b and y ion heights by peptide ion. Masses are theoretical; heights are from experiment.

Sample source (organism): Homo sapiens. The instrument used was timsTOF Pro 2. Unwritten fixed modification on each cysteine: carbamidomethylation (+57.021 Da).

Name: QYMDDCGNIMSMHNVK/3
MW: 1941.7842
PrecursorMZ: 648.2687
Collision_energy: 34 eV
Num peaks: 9
497.283 77 y_4
628.324 46 y_5
645.791 23 y_11^2+
703.305 90 y_12^2+
715.356 67 y_6
760.818 100 y_13^2+
846.396 64 y_7
959.480 90 y_8
1290.575 21 y_11

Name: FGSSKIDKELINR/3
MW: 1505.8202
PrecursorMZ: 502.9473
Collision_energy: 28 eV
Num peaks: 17
289.162 54 y_2
386.737 28 y_6^2+
402.246 25 y_3
496.756 76 b_9^2+
500.793 16 y_8^2+
515.330 100 y_4
564.840 8 y_9^2+
608.356 35 y_10^2+
620.340 37 b_6
644.373 47 y_5
651.872 29 y_11^2+
680.383 19 y_12^2+
735.367 17 b_7
772.468 18 y_6
887.495 41 y_7
1000.579 16 y_8
1128.674 23 y_9

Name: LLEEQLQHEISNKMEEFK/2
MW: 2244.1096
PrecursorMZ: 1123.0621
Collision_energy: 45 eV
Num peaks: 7
613.319 35 b_5
683.307 83 y_5
811.402 100 y_6
854.462 38 b_7
1012.477 17 y_8
1125.561 92 y_9
1233.647 16 b_10

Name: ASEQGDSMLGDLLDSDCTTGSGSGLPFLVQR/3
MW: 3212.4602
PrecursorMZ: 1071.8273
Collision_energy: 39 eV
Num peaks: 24
303.178 69 y_2
402.246 78 y_3
416.178 51 b_4
515.330 95 y_4
609.336 48 y_12^2+
675.258 65 b_7
759.451 86 y_6
806.299 34 b_8
847.912 95 y_16^2+
919.383 15 b_9
929.557 31 y_8
948.941 65 y_18^2+
1005.483 89 y_19^2+
1016.589 100 y_9
1062.026 46 y_20^2+
1073.610 78 y_10
1091.431 52 b_11
1119.539 62 y_21^2+
1148.050 45 y_22^2+
1160.642 46 y_11
1204.515 15 b_12
1217.664 49 y_12
1317.599 49 b_13
1318.711 43 y_13

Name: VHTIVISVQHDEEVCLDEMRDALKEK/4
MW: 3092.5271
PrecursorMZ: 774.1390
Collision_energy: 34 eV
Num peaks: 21
237.135 68 b_2
276.155 63 y_2
338.182 86 b_3
404.250 96 y_3
451.266 77 b_4
495.774 76 y_8^2+
560.295 38 y_9^2+
588.372 100 y_5
663.419 86 b_6
750.451 14 b_7
849.519 86 b_8
932.943 73 y_15^2+
977.578 75 b_9
990.456 70 y_16^2+
1058.985 14 y_17^2+
1119.583 56 y_9
1123.015 14 y_18^2+
1172.549 72 y_19^2+
1216.065 52 y_20^2+
1253.589 62 b_21^2+
1272.607 72 y_21^2+

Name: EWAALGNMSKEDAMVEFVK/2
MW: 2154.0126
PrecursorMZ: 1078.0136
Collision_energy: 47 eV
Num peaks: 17
246.181 100 y_2
387.166 65 b_3
393.250 52 y_3
458.203 23 b_4
522.292 19 y_4
571.287 88 b_5
621.361 38 y_5
628.309 19 b_6
823.438 56 y_7
873.392 77 b_8
938.465 38 y_8
1067.508 52 y_9
1195.603 21 y_10
1332.589 38 b_12
1403.626 44 b_13
1534.667 19 b_14
1584.740 21 y_14